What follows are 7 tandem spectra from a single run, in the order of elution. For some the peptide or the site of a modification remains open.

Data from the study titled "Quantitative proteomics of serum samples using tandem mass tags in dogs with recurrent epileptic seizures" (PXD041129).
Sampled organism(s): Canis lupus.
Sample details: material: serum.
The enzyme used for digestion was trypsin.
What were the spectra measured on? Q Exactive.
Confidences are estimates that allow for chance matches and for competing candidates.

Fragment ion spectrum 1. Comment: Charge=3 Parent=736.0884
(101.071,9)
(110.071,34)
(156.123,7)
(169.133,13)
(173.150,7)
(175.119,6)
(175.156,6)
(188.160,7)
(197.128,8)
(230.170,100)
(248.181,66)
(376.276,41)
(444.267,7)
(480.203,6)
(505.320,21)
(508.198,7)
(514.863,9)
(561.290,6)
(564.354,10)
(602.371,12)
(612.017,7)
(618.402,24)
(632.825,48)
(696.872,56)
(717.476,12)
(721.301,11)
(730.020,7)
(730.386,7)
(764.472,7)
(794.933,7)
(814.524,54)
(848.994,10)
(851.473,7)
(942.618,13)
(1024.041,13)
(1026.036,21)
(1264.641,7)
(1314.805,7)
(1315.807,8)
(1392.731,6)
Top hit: LK[TMT6plex]EC[Carbamidomethyl]C[Carbamidomethyl]DK[TMT6plex]PVLEK[TMT6plex]
Match confidence: 85%
Competing matches: none of these - 15%
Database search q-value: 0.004; Order taken from the database: L1-K7
Annotation: 376.276 y1 | 505.320 y2 | 618.402 y3 | 717.476 y4 | 814.524 y5 | 1392.731 b7 | 696.872 b7²⁺ | 794.933 b9²⁺ | 851.473 b10²⁺ | 230.170 intact tag

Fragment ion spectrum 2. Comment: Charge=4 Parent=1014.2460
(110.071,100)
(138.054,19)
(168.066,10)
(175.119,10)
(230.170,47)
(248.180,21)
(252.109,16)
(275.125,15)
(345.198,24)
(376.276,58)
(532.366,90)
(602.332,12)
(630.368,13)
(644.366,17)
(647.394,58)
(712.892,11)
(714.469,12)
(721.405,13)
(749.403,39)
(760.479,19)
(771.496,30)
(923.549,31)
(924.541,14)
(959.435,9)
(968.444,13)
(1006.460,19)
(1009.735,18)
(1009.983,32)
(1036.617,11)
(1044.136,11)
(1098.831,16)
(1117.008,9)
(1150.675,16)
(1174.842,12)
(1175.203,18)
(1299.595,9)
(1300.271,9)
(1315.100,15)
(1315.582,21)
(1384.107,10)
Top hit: [TMT6plex]-DLSGFPGSLNQQEEDDRDC[Carbamidomethyl]VHHHNIYIN[Deamidated]GVK[TMT6plex] selected as M+1
Match confidence: 90%
Order taken from the database: L2-G4, P6-D18, C19-H21, G29-V30
Annotation: 376.276 y1 | 532.366 y3 | 647.394 y4 | 760.479 y5 | 923.549 y6 | 1036.617 y7 | 1150.675 y8 | 644.366 y9²⁺ | 712.892 y10²⁺ | 345.198 b1 | 602.332 b4 | 749.403 b5 | 1117.008 b18²⁺ | 1315.100 b21²⁺ | 968.444 b23³⁺ | 1006.460 b24³⁺ | 1044.136 b25³⁺ | 630.368 y4-NH3 | 721.405 a5 | 1009.735 parent-NH3⁴⁺ | 252.109 HN internal | 275.125 HH internal | 110.071 immonium H | 230.170 intact tag | 1009.983 parent-NH3⁴⁺ iso1

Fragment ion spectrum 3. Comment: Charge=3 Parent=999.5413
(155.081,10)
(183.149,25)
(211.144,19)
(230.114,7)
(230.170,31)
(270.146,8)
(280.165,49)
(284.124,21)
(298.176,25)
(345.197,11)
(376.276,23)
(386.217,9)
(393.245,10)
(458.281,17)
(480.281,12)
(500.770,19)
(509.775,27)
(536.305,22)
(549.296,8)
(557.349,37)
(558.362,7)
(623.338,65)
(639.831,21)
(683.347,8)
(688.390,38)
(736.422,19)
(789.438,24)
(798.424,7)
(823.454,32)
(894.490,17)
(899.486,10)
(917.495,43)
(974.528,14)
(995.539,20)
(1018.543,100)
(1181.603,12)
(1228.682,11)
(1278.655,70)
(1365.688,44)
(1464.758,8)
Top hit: [TMT6plex]-DIVMTQTP[Oxidation]LSLSVSPGETASISC[Carbamidomethyl]K[TMT6plex] selected as M+1
Match confidence: 90%
Order taken from the database: P8-S12, G16-E17
Annotation: 376.276 y1 | 536.305 y2 | 623.338 y3 | 736.422 y4 | 823.454 y5 | 894.490 y6 | 995.539 y7 | 1181.603 y9 | 1278.655 y10 | 639.831 y10²⁺ | 1365.688 y11 | 683.347 y11²⁺ | 1464.758 y12 | 345.197 b1 | 458.281 b2 | 557.349 b3 | 688.390 b4 | 789.438 b5 | 917.495 b6 | 1018.543 b7 | 899.486 b6-H2O | 155.081 PG internal | 230.114 TQ internal | 284.124 PGE internal | 230.170 intact tag

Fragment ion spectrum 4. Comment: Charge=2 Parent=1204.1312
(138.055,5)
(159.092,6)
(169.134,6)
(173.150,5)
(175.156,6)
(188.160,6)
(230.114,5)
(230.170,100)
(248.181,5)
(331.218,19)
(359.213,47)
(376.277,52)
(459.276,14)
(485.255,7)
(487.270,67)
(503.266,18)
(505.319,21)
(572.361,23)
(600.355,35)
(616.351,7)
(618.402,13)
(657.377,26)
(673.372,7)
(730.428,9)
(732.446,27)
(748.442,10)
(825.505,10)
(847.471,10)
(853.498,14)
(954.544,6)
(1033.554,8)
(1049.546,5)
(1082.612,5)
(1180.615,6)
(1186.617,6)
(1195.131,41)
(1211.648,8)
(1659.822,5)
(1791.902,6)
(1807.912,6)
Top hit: [TMT6plex]-EQIGPVTQEFW[Oxidation]DNLEK[TMT6plex]
Match confidence: 35%
Competing matches: [TMT6plex]-EQLGPVTQEFW[Oxidation]DNLEK[TMT6plex] - 35%; none of these - 30%
Leucine and isoleucine cannot be told apart here.
Annotation for the first candidate: 376.277 y1 | 505.319 y2 | 618.402 y3 | 732.446 y4 | 847.471 y5 | 1049.546 y6 | 1807.912 y13 | 359.213 b1 | 487.270 b2 | 600.355 b3 | 657.377 b4 | 853.498 b6 | 954.544 b7 | 1082.612 b8 | 1211.648 b9 | 331.218 a1 | 459.276 a2 | 572.361 a3 | 825.505 a6 | 1195.131 parent-H2O²⁺ | 230.114 TQ internal | 159.092 immonium W | 230.170 intact tag

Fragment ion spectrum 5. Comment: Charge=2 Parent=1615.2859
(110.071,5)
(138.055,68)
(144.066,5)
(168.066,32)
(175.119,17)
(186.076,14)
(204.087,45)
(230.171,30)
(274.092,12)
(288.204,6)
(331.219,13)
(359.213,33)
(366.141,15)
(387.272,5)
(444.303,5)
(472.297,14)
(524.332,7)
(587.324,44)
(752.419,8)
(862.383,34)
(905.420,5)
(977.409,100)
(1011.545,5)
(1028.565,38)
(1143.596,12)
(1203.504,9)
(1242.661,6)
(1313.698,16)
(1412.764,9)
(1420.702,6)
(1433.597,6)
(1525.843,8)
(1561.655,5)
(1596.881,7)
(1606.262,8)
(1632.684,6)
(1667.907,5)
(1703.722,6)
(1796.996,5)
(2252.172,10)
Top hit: [TMT6plex]-ELDC[Carbamidomethyl]DDPETEQAALVAVDYINNHVLR selected as M+1
Match confidence: 99%
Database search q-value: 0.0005; Order taken from the database: C4-D5, P7-E8, T9-E10, Y19-I20
Annotation: 175.119 y1 | 288.204 y2 | 387.272 y3 | 524.332 y4 | 752.419 y6 | 1028.565 y8 | 1143.596 y9 | 1242.661 y10 | 1313.698 y11 | 1412.764 y12 | 1525.843 y13 | 1596.881 y14 | 2252.172 y20 | 359.213 b1 | 472.297 b2 | 587.324 b3 | 862.383 b5 | 977.409 b6 | 1203.504 b8 | 1433.597 b10 | 1561.655 b11 | 1632.684 b12 | 1703.722 b13 | 1011.545 y8-NH3 | 331.219 a1 | 444.303 a2 | 1606.262 parent-NH3²⁺ | 110.071 immonium H | 230.171 intact tag

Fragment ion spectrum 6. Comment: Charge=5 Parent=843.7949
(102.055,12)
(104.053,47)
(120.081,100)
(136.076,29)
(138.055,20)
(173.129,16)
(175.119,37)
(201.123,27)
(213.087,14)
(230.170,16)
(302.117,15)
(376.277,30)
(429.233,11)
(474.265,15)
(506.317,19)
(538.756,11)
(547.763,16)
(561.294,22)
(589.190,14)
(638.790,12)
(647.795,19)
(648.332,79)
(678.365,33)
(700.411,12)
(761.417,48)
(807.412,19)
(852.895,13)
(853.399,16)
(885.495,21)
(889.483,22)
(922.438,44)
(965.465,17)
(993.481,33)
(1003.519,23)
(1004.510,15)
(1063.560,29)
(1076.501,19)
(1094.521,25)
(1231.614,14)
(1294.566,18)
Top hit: [TMT6plex]-YLGDEDATMSILDISMMTGFSPDTC[Carbamidomethyl]DLNQLSSGIER selected as M+3
Match confidence: 90%
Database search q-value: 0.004; Order taken from the database: Y1-L2, G3-D4, M9-S21, P22-C25, D26-L27, G33-E35
Annotation: 175.119 y1 | 474.265 y4 | 561.294 y5 | 648.332 y6 | 761.417 y7 | 889.483 y8 | 1003.519 y9 | 1231.614 y11 | 852.895 y15²⁺ | 506.317 b2 | 678.365 b4 | 807.412 b5 | 922.438 b6 | 993.481 b7 | 1094.521 b8 | 1076.501 b8-H2O | 1294.566 b10-H2O | 173.129 SI-CO internal | 201.123 SI internal | 213.087 PD internal | 429.233 SILD internal | 589.190 PDTC[Carbamidomethyl]D internal | 102.055 immonium E | 104.053 immonium M | 120.081 immonium F | 136.076 immonium Y | 230.170 intact tag | 853.399 y15²⁺ iso1

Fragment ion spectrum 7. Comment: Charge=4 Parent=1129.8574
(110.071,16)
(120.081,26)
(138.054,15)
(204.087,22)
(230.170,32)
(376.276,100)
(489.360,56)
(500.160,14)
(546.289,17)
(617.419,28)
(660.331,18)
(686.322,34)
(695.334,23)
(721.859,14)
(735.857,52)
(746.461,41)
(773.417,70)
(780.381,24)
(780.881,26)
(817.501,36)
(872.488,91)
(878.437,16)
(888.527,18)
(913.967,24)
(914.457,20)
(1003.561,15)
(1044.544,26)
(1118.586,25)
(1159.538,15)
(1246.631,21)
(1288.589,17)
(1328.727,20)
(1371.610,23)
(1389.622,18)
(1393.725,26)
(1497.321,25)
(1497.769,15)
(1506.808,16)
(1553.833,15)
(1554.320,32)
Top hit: [TMT6plex]-GMQGGLVGDDETVALTAFVVIALQH[Oxidation]GLAIFQDDAAEQLK[TMT6plex] selected as M+1
Match confidence: 90%
Order taken from the database: G1-Q3, G8-D9, D10-E11, T12-A28
Annotation: 376.276 y1 | 489.360 y2 | 617.419 y3 | 746.461 y4 | 817.501 y5 | 888.527 y6 | 1003.561 y7 | 1118.586 y8 | 1246.631 y9 | 1393.725 y10 | 1506.808 y11 | 546.289 b3 | 660.331 b5 | 773.417 b6 | 872.488 b7 | 1044.544 b9 | 1288.589 b11 | 110.071 immonium H | 120.081 immonium F | 230.170 intact tag